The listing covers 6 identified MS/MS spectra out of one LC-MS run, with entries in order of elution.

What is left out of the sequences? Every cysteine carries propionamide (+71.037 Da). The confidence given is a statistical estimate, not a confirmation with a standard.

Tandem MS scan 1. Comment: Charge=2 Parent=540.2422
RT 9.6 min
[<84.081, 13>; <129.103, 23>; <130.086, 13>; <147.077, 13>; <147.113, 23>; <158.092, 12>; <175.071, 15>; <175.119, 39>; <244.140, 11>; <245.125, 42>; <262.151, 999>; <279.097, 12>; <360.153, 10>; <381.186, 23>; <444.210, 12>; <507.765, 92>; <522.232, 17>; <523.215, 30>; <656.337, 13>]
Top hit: SSSGPSEATEK
Confidence: 0.90
Fragment ions: 84.081 = imm K-NH3; 129.103 = y1-H2O+; 130.086 = y1-NH3+; 147.077 = a2+; 147.113 = y1+; 175.071 = b2+; 381.186 = y7++; 444.210 = y9-H2O++

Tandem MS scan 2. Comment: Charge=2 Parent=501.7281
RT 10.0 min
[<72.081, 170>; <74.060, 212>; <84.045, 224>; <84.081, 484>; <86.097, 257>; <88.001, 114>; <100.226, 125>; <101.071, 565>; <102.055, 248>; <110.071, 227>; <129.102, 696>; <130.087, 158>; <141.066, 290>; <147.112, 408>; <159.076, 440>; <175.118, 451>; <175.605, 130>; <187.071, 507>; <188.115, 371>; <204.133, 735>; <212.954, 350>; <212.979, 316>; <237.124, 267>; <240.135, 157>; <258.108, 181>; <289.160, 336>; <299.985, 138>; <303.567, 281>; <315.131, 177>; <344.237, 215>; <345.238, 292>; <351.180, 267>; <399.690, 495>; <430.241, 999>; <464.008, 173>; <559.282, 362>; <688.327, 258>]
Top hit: GEQEEPGTR
Confidence: 0.98
Fragment ions: 74.060 = imm T; 84.045 = imm E-H2O; 101.071 = imm Q; 102.055 = imm E; 159.076 = a2+; 175.118 = y1+; 187.071 = b2+; 315.131 = b3+; 399.690 = y7-H2O++; 430.241 = y4+; 559.282 = y5+; 688.327 = y6+

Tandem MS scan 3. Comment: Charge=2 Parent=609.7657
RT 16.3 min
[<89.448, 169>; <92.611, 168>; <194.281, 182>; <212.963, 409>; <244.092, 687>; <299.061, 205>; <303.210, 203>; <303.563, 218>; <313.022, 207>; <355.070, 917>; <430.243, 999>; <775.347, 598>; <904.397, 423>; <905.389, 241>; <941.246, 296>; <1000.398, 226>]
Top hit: GDAAETEDPASR
Confidence: 0.90
Fragment ions: 244.092 = b3+; 430.243 = y4+; 775.347 = y7+; 904.397 = y8+

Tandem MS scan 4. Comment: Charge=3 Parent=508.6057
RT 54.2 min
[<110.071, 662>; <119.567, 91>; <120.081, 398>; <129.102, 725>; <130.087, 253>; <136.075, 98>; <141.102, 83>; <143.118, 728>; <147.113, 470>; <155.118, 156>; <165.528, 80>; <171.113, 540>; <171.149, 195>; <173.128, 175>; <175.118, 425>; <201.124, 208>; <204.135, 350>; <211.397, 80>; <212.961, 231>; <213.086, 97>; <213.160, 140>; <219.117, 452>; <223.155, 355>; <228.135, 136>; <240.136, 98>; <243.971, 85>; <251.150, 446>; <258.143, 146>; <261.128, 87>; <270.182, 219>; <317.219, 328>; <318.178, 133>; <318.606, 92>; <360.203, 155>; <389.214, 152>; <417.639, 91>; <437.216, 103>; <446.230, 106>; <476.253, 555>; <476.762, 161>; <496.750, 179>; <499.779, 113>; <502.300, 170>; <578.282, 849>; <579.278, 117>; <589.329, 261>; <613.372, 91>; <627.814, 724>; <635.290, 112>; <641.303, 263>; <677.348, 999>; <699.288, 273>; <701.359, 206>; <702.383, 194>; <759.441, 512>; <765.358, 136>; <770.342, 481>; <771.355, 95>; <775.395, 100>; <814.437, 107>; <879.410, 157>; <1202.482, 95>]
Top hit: GIVVYTGDRTVMGR
Confidence: 0.99
Fragment ions: 136.075 = imm Y; 143.118 = a2+; 171.113 = b2+; 175.118 = y1+; 270.182 = b3+; 360.203 = y6++; 437.216 = y8-H2O++; 446.230 = y8++; 496.750 = y9++; 578.282 = y10++; 627.814 = y11++; 677.348 = y12++

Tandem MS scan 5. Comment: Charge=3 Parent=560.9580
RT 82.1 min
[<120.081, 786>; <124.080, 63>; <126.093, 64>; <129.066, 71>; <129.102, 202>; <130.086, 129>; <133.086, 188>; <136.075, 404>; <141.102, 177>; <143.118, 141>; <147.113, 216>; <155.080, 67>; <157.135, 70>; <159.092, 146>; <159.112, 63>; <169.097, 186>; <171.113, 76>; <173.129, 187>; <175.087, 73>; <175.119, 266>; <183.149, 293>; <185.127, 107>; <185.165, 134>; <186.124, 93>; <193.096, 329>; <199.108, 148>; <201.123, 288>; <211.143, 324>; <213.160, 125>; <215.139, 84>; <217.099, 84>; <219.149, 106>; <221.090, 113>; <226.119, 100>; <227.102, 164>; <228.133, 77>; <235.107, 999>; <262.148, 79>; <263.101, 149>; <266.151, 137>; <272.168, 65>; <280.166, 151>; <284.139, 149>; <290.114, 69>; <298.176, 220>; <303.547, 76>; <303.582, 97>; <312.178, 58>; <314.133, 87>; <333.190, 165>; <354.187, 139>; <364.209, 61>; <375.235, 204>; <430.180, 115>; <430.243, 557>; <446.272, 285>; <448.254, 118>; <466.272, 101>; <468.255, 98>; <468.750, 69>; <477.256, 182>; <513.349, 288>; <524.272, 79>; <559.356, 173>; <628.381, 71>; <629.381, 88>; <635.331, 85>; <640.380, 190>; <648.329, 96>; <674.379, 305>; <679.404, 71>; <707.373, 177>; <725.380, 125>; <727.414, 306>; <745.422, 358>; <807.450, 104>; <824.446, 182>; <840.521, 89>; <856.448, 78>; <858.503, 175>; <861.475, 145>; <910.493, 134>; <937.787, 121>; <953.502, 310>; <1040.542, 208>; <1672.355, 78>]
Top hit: DFPAPLSPESPLPWK
Confidence: 0.99
Fragment ions: 120.081 = imm F; 129.102 = y1-H2O+; 130.086 = y1-NH3+; 147.113 = y1+; 159.092 = imm W; 235.107 = a2+; 263.101 = b2+; 266.151 = PAP internal; 272.168 = y4++; 280.166 = PLS-H2O internal; 298.176 = PLS internal; 312.178 = y5-NH3++; 314.133 = SPE internal; 333.190 = y2+; 364.209 = y6++; 430.243 = y3+; 468.255 = y8-H2O++; 468.750 = y8-NH3++; 477.256 = y8++; 524.272 = PLSPE internal; 640.380 = y5+; 727.414 = y6+; 856.448 = y7+; 953.502 = y8+; 1040.542 = y9+

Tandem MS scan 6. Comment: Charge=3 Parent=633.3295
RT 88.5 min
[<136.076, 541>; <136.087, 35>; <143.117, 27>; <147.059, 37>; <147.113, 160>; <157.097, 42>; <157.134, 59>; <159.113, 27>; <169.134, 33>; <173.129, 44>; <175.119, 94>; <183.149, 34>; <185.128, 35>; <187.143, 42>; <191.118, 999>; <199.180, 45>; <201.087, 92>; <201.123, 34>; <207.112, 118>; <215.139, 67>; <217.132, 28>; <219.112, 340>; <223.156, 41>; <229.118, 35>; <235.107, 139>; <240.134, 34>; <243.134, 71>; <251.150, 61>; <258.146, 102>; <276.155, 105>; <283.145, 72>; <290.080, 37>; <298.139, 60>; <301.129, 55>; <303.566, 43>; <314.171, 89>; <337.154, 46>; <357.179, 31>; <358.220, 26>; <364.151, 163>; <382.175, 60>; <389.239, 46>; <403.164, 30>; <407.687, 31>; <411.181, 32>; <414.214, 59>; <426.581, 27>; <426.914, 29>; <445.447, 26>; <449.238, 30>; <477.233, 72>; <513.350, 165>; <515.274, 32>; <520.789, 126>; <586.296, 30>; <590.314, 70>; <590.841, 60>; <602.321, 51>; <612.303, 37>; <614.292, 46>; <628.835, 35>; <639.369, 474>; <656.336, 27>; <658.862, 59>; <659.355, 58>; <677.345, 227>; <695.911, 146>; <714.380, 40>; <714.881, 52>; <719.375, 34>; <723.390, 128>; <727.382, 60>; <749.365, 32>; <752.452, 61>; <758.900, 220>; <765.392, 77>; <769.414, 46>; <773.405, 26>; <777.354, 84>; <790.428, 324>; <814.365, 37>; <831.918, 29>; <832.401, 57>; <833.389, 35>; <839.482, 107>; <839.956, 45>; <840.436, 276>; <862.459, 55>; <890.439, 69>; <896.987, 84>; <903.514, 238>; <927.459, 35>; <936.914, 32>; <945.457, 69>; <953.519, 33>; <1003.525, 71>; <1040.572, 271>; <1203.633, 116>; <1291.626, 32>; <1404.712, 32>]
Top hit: AFYAELYHIISSNLEK
Confidence: 0.99
Fragment ions: 136.076 = imm Y; 147.113 = y1+; 173.129 = IS-CO internal; 191.118 = a2+; 201.087 = AE internal; 201.123 = IS internal; 207.112 = YA-CO internal; 215.139 = EL-CO internal; 219.112 = b2+; 223.156 = HI-CO internal; 235.107 = YA internal; 243.134 = EL internal; 251.150 = HI internal; 258.146 = y2-H2O+; 276.155 = y2+; 301.129 = YH internal; 314.171 = AEL internal; 357.179 = NLE internal; 364.151 = YAE internal; 382.175 = b3+; 389.239 = y3+; 414.214 = LYH internal; 477.233 = YAEL internal; 520.789 = y9++; 590.314 = y5+; 602.321 = y10++; 658.862 = y11++; 677.345 = y6+; 714.380 = y12-H2O++; 714.881 = y12-H2O++ 13C; 723.390 = y12++; 758.900 = y13++; 773.405 = y7-NH3+; 790.428 = y7+; 831.918 = y14-NH3++; 840.436 = y14++; 903.514 = y8+; 1040.572 = y9+; 1203.633 = y10+

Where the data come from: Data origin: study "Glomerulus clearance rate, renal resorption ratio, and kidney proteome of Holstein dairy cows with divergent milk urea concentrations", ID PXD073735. Origin (species): Bos taurus. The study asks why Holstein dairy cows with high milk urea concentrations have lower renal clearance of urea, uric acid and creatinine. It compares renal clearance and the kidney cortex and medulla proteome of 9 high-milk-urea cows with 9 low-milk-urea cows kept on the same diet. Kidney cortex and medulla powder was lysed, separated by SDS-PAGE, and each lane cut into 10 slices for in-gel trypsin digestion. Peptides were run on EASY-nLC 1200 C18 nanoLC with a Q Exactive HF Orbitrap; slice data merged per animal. Conditions of this sample: strain: German Holstein; material: kidney cortex and medulla; medium: total mixed ration, 15% crude protein. Protease used: trypsin. The data come from Q Exactive HF.